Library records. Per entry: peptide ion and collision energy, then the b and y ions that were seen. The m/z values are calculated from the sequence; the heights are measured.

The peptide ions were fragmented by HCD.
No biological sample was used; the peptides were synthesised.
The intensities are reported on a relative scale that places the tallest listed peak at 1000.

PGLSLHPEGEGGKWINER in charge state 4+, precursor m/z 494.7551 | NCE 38
155.081 524 <b2>
175.119 766 <y1>
268.166 191 <b3>
303.174 72 <b6++>
355.198 188 <b4>
416.222 102 <b8++>
418.204 612 <y3>
480.257 153 <y8++>
531.289 1000 <y4>
573.289 195 <y10++>
605.341 290 <b6>
637.810 147 <y11++>
686.336 407 <y12++>
717.368 895 <y5>
845.463 118 <y6>
959.506 150 <y8>
1145.570 162 <y10>
1274.612 118 <y11>

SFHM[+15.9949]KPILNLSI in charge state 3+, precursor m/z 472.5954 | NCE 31
110.071 201 <imm H>
132.102 1000 <y1>
219.134 469 <y2>
235.108 67 <b2>
372.167 191 <b3>
429.221 96 <b7++>
485.763 189 <b8++>
519.202 157 <b4>
542.784 312 <b9++>
599.326 129 <b10++>
642.842 74 <b11++>
647.297 45 <b5>
857.434 90 <b7>

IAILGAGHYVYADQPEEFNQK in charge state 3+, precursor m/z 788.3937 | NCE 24
147.113 36 <y1>
185.128 382 <b2>
275.171 31 <y2>
298.213 438 <b3>
367.221 7 <b8++>
389.214 96 <y3>
411.297 104 <b4>
446.214 811 <y7++>
448.753 37 <b9++>
468.318 20 <b5>
498.287 57 <b10++>
510.243 24 <y8++>
536.283 107 <y4>
539.355 19 <b6>
567.757 13 <y9++>
579.819 74 <b11++>
603.275 9 <y10++>
615.338 51 <b12++>
665.325 114 <y5>
672.851 106 <b13++>
684.807 29 <y11++>
733.436 18 <b8>
736.880 46 <b14++>
785.407 6 <b15++>
794.368 93 <y6>
884.402 12 <y14++>
891.421 1000 <y7>
896.499 62 <b9>
912.913 22 <y15++>
948.432 22 <y16++>
976.942 237 <y17++>
995.567 247 <b10>
1019.479 60 <y8>
1033.484 183 <y18++>
1090.026 123 <y19++>
1125.545 59 <y20++>
1134.506 91 <y9>
1158.631 114 <b11>
1205.543 54 <y10>
1229.668 82 <b12>
1344.695 100 <b13>
1368.607 50 <y11>
1467.675 16 <y12>
1472.753 125 <b14>
1630.738 8 <y13>

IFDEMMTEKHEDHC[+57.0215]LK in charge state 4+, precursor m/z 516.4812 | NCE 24
147.113 30 <y1>
260.197 8 <y2>
261.160 134 <b2>
279.147 11 <y4++>
336.660 14 <y5++>
376.187 16 <b3>
432.872 19 <y10+++>
469.711 28 <y7++>
476.552 10 <y11+++>
505.229 27 <b4>
520.232 49 <y12+++>
533.759 35 <y8++>
563.246 59 <y13+++>
563.251 59 <b9++>
598.280 24 <y9++>
601.588 795 <y14+++>
639.604 25 <b15+++>
648.804 151 <y10++>
650.611 1000 <y15+++>
672.313 15 <y5>
714.324 158 <y11++>
779.844 146 <y12++>
801.356 14 <y6>
844.365 84 <y13++>
901.879 50 <y14++>
938.415 14 <y7>

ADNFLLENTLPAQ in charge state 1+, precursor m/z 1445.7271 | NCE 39
147.076 318 <y1>
187.071 161 <b2>
218.114 263 <y2>
301.114 1000 <b3>
315.166 494 <y3>
428.250 61 <y4>
448.183 740 <b4>
561.267 330 <b5>
674.351 65 <b6>
803.393 23 <b7>

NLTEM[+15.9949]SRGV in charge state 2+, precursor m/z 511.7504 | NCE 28
118.086 5 <y1>
175.108 11 <y2>
228.134 273 <b2>
329.182 59 <b3>
331.209 18 <y3>
347.663 12 <y6++>
398.187 89 <y7++>
418.241 72 <y4>
424.700 6 <b7++>
453.211 5 <b8++>
454.729 49 <y8++>
458.225 7 <b4>
565.276 156 <y5>
694.319 321 <y6>
795.367 1000 <y7>
848.393 8 <b7>
908.451 20 <y8>

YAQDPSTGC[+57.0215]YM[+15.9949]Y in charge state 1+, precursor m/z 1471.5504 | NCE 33
235.108 69 <b2>
329.117 232 <y2>
478.193 211 <b4>
492.180 283 <y3>
575.246 76 <b5>
652.211 57 <y4>
662.278 69 <b6>
709.232 59 <y5>
763.326 169 <b7>
810.280 239 <y6>
820.347 80 <b8>
980.378 204 <b9>
994.365 1000 <y8>
1109.391 94 <y9>
1143.441 68 <b10>

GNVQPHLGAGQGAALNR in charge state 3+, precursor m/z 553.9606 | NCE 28
172.072 501 <b2>
175.119 36 <y1>
237.145 16 <y4++>
271.140 301 <b3>
272.664 19 <y5++>
289.162 80 <y2>
301.174 12 <y6++>
365.204 19 <y7++>
373.701 3 <b7++>
393.714 4 <y8++>
399.199 46 <b4>
402.246 161 <y3>
466.241 27 <b10++>
473.283 335 <y4>
514.286 14 <y11++>
530.270 23 <b11++>
544.320 145 <y5>
558.781 31 <b12++>
582.815 298 <y12++>
594.299 11 <b13++>
601.342 597 <y6>
631.342 1000 <y13++>
686.360 235 <b15++>
695.371 95 <y14++>
729.400 45 <y7>
744.905 173 <y15++>
746.394 17 <b7>
786.422 73 <y8>
803.416 13 <b8>
857.459 45 <y9>
874.453 32 <b9>
914.480 184 <y10>
931.474 48 <b10>
1027.564 120 <y11>
1059.533 25 <b11>
1116.554 11 <b12>
1164.623 16 <y12>
1261.676 17 <y13>

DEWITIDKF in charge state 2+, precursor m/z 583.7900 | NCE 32
166.086 185 <y1>
245.077 498 <b2>
294.181 336 <y2>
409.208 432 <y3>
431.156 498 <b3>
522.292 226 <y4>
544.240 54 <b4>
623.340 1000 <y5>
645.288 26 <b5>
736.424 538 <y6>
922.503 368 <y7>

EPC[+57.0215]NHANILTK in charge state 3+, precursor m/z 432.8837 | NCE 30
147.113 839 <y1>
248.160 1000 <y2>
361.245 560 <y3>
398.737 397 <y7++>
455.759 518 <y8++>
474.329 157 <y4>
535.774 679 <y9++>
588.372 261 <y5>
659.409 419 <y6>
796.468 117 <y7>